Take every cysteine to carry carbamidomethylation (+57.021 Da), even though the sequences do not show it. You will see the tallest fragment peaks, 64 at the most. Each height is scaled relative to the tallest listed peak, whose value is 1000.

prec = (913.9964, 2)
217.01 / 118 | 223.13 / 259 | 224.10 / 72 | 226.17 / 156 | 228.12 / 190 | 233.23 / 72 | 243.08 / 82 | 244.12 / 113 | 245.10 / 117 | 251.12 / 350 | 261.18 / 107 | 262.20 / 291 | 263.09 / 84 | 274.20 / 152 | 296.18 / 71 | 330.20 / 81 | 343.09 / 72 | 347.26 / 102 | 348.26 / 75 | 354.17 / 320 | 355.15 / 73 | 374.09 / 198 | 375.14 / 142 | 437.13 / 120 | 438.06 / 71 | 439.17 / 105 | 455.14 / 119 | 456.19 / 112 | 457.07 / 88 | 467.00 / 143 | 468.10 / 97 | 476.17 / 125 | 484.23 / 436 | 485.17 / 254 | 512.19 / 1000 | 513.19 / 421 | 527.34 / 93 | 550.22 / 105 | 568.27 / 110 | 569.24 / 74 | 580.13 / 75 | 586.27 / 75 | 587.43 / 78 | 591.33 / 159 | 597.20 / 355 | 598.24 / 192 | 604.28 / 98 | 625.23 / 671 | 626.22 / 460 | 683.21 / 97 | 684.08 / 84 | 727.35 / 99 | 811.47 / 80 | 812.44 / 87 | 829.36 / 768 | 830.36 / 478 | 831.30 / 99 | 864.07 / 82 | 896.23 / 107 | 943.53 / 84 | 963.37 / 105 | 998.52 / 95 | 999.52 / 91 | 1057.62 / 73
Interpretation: GGFIHIPYIPQQTIDK
Certainty: 0.99
Other contenders: none in contention
PTMs: none
Elemental formula: C86H131N21O23
Monoisotopic mass: 1825.9727 Da
Precursor mass error: +3.1 ppm
Backbone bonds with an ion: 5 of 15
Source protein: Pyrrolidone-carboxylate peptidase (pcp, P28618)
Location: 164-179
Protein's organism: Bacillus subtilis
Observed mass: 1825.978 Da
Annotated peaks:
244.12 → b3-H2O or y2-H2O
262.20 → y2 or b3
375.14 → b4 or y3
476.17 → y4
484.23 → a5
512.19 → b5
513.19 → b5+i
586.27 → y5-H2O
604.28 → y5
625.23 → b6
829.36 → y7
830.36 → y7+i
998.52 → b9

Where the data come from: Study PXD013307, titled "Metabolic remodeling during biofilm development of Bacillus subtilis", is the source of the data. Derived from Bacillus subtilis subsp. subtilis NCIB 3610 = ATCC 6051 = DSM 10. Sample conditions: strain: NCIB 3610; material: pellicle biofilm cells; time: 28 h. Protein digestion was performed with trypsin. The experiment used HCD for fragmentation. Fragments were measured at unit resolution, so match them within 0.5 m/z.